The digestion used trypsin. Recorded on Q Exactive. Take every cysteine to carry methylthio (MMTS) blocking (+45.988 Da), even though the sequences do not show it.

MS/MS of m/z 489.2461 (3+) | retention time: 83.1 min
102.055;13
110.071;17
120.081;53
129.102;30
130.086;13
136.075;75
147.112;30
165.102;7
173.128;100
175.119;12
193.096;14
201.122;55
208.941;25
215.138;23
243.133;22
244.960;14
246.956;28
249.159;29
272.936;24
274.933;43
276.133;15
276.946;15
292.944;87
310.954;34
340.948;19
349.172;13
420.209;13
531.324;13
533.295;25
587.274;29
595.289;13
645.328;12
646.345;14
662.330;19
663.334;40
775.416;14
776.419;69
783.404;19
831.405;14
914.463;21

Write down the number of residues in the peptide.
Residue count: 11.

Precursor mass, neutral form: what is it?
1464.716 Da, calculated as (m/z − 1.00728) × 3.

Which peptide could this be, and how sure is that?
LYFQMHDDRLK, confident

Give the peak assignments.
110.07 -> immonium H, 120.08 -> immonium F, 129.10 -> y1-H2O, 130.09 -> y1-NH3, 136.08 -> immonium Y, 147.11 -> y1, 249.16 -> a2, 531.32 -> y4, 595.29 -> y9++, 646.35 -> y5, 783.40 -> y6, 914.46 -> y7